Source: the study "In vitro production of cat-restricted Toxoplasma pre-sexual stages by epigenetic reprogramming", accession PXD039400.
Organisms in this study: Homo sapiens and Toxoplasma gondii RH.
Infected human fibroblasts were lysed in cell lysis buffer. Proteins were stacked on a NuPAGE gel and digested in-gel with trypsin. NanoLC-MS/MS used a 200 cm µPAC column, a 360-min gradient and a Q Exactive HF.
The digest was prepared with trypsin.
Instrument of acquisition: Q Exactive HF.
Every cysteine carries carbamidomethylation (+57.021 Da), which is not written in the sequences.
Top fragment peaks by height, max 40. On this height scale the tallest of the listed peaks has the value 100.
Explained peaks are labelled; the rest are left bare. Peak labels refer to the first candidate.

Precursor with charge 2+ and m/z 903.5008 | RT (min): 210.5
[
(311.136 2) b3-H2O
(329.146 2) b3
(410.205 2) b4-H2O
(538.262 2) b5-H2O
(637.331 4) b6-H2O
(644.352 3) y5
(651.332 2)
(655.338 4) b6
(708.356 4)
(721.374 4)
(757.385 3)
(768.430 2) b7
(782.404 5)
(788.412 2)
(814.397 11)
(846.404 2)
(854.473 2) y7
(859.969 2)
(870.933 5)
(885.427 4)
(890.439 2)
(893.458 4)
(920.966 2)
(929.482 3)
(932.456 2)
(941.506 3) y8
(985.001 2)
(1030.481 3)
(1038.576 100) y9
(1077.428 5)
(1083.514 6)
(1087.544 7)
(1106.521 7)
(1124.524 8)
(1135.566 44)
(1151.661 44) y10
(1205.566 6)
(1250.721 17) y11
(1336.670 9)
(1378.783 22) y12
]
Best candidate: EQAVQVLPSPLPVSWR
Posterior probability: 99%
Other contenders: -
Mods: none
Chemical formula: C83H132N22O23
Cleavages seen: 8 of 15
Protein: Sec1 family protein (BN1205_018340, B9PI32)
Position in protein: 623-638
Species: Toxoplasma gondii